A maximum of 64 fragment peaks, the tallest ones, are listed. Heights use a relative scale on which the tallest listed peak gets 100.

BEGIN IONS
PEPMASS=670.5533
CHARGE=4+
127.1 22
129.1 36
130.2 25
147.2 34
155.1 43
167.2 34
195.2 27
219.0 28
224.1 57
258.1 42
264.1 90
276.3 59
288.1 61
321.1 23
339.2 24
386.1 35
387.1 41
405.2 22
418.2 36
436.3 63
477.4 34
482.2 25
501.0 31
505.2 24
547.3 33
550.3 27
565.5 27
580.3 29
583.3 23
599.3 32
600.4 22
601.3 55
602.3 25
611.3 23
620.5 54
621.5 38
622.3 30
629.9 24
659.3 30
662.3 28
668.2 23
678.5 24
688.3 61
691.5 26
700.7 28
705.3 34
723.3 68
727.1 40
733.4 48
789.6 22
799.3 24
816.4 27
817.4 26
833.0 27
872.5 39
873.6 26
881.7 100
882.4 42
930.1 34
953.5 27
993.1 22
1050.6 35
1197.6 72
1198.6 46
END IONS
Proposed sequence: M(+15.99)AS(+79.97)PPPSGPPSAAHTPFHQSPVEEK (confidence 98%)
Elemental formula: C114H172N31O40PS
Calculated monoisotopic mass: 2678.1836 Da
Precursor mass error: +0.2 ppm
Intensity explained: 50%
From protein: Microtubule-associated protein 1A (Map1a, Q9QYR6)
Residues: 989-1013
Taxon: Mus musculus
Precursor neutral mass: 2678.184 Da
Order not fixed by the main ion series: M1-A2, S7-G8, A12-H14, P16-F17, P21-V22
Peak assignments:
129.1,y1-H2O
147.2,y1
219.0,b2
276.3,y2
288.1,b3-H3PO4
339.2,b6++
386.1,b3
405.2,y3
477.4,y8++
482.2,b5-H3PO4
583.3,y5-H2O
599.3,y10++
601.3,y5
602.3,y5 M+1
620.5,y17+++
688.3,y6
691.5,b14++
700.7,y20+++
723.3,b8-H3PO4
789.6,y14++
799.3,y7-NH3
816.4,y7
833.0,y15++
881.7,y16++
930.1,y17++
953.5,y8
993.1,y19-H2O++
1050.6,y20++
1197.6,y10
1198.6,y10 M+1

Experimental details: In terms of species, the sample is from Mus musculus. Measurements were performed with Orbitrap Fusion Lumos as the instrument. Fragment m/z values are accurate only to about 0.5.